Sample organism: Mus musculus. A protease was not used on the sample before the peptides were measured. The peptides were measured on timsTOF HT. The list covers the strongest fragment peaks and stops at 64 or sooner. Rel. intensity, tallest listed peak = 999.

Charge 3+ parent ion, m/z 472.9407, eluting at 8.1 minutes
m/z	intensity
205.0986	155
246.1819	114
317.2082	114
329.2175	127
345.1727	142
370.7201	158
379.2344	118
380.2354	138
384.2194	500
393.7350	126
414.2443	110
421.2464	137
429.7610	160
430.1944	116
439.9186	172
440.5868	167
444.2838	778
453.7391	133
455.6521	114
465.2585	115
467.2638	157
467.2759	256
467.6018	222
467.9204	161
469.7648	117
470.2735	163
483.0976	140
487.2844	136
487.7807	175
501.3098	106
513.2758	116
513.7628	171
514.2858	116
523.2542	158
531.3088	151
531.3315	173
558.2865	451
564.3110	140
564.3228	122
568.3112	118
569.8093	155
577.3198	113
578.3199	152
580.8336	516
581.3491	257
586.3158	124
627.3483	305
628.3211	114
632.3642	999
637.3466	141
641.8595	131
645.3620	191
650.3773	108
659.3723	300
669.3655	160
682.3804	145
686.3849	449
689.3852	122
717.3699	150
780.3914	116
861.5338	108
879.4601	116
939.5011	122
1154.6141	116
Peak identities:
  246.1819 y2
  329.2175 y3-H2O
  384.2194 b7-H2O++
  430.1944 internal QSVD
  444.2838 y4
  467.2638 prec-NH3+++
  467.6018 prec-NH3+++ iso1
  487.7807 y9++
  514.2858 y5-NH3
  531.3088 y5
  558.2865 b5
  577.3198 b11-H2O++
  580.8336 y11++
  586.3158 b11++
  632.3642 y6
  641.8595 b12-NH3++
  650.3773 b12++
  669.3655 b6-NH3
  686.3849 b6
  1154.6141 b11-NH3
Candidates:
1. KQSVDKVTSPTKV (very high, 99%)
Mods: none
Chemical formula: C61H109N17O21
Share of listed intensity explained: 46%
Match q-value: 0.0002
Precursor neutral mass: 1415.800 Da
Residues the ladder does not order: K1-Q2, S3-V4, P10-T11